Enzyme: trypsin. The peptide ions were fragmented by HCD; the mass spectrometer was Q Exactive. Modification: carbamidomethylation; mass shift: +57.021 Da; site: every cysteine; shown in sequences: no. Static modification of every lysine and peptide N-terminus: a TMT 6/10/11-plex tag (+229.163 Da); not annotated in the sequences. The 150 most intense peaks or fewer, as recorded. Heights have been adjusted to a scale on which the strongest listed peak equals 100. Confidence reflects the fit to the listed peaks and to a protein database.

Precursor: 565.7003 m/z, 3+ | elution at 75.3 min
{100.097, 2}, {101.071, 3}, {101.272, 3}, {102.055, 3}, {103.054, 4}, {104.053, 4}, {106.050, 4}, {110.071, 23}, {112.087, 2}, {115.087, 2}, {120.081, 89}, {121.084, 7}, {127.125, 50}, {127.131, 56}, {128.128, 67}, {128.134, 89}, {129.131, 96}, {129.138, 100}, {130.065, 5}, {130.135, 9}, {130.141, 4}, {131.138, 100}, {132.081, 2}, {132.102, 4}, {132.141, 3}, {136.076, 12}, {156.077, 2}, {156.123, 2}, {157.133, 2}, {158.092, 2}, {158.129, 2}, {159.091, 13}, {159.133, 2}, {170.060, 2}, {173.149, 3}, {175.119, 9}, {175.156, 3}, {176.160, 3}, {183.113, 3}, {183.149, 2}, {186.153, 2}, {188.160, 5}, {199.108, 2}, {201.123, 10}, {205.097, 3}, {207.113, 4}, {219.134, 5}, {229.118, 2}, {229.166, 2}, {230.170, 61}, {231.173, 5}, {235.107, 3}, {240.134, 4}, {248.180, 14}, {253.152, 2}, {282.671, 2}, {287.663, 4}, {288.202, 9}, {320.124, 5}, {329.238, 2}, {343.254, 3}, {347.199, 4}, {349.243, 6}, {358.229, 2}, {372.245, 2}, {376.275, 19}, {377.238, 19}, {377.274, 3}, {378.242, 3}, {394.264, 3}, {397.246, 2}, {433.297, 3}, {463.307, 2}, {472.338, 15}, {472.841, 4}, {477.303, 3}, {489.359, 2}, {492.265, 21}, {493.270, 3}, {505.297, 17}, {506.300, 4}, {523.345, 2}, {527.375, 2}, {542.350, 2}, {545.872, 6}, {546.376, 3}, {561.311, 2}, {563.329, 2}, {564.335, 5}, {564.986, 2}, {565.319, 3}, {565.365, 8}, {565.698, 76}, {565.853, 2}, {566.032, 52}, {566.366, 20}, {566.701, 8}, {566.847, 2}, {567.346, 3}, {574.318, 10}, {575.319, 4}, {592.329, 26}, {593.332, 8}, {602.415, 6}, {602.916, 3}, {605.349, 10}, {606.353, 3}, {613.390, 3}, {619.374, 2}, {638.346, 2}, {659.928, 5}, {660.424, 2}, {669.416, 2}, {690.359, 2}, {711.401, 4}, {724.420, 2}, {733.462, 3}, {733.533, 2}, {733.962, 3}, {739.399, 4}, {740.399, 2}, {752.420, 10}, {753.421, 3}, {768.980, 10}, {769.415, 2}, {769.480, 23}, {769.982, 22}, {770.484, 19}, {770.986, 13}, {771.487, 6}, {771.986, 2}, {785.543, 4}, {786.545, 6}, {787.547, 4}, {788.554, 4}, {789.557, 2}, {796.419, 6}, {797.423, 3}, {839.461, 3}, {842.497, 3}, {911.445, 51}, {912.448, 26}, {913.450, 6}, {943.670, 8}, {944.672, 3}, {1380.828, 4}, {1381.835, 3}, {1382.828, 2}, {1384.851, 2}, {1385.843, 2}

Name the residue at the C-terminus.
K (lysine).

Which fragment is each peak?
y1 (376.275) | y2 (733.533) | y4 (943.670) | y4++ (472.338) | y5++ (545.872) | y6++ (602.415) | y7++ (659.928) | b1 (377.238) | b2 (492.265) | b3 (605.349) | b4 (752.420) | a1 (349.243) | a4 (724.420) | prec+++ (565.698) | Imm-F (120.081) | tag ion (230.170) | tag reporter (127.125) | tag reporter (127.131) | tag reporter (128.128) | tag reporter (128.134) | tag reporter (129.131) | tag reporter (129.138) | tag reporter (130.135) | tag reporter (130.141) | tag reporter (131.138) | Imm-F isotope (121.084) | tag reporter isotope (132.141) | tag ion isotope (231.173) | b1 isotope (378.242) | y4++ isotope (472.841) | b2 isotope (493.270) | y5++ isotope (546.376) | prec+++ isotope (566.032) | prec+++ 2nd isotope (566.366) | prec+++ 3rd isotope (566.701) | y6++ isotope (602.916) | b3 isotope (606.353) | y7++ isotope (660.424) | b4 isotope (753.421) | y4 isotope (944.672)

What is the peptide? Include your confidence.
FDLFPLKK
Reliability: 99%
Also possible: none found

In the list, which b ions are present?
b1, b2, b3 and b4.

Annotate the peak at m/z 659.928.
You are looking at y7++ at m/z 659.928, which corresponds to the last 7 residues (DLFPLKK), charge 2+.

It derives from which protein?
Alpha-2-macroglobulin-like (LOC106097386, A0A669BTA8), residues 619 to 626 (other genes whose proteins hold it: 3).